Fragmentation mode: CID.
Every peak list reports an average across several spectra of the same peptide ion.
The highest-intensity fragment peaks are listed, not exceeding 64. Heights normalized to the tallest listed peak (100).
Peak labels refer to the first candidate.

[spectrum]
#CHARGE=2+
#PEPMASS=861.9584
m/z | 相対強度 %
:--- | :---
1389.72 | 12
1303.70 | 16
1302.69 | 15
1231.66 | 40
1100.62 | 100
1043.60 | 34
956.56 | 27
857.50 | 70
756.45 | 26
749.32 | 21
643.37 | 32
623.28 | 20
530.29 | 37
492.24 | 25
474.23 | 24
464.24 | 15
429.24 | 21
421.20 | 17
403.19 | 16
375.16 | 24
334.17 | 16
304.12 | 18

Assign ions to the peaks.
429.24,y4
530.29,y5 +T
643.37,y6 +L
756.45,y7 +L
857.50,y8 +T
956.56,y9 +V
1043.60,y10 +S
1100.62,y11 +G
1231.66,y12 +M
1302.69,y13 +A
1389.72,y14 +S
334.17,b3 +VAY
421.20,b4 +S
492.24,b5 +A
623.28,b6 +M
403.19,b4-18
474.23,b5-18
749.32,b8-18
464.24,a5
375.16,internal-MGSV
1303.70,y13 iso1

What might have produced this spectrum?
VAYSAMGSVTLLTGQPK
Probability correct: 99%

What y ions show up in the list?
y4, y5, y6, y7, y8, y9, y10, y11, y12, y13 and y14.

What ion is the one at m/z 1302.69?
The identity of the m/z 1302.69 peak is y13: the last 13 residues (AMGSVTLLTGQPK), charge 1+.

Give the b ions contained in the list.
b3, b4, b5 and b6.

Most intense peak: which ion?
You are looking at y11 at m/z 1100.62, which corresponds to the last 11 residues (GSVTLLTGQPK), charge 1+.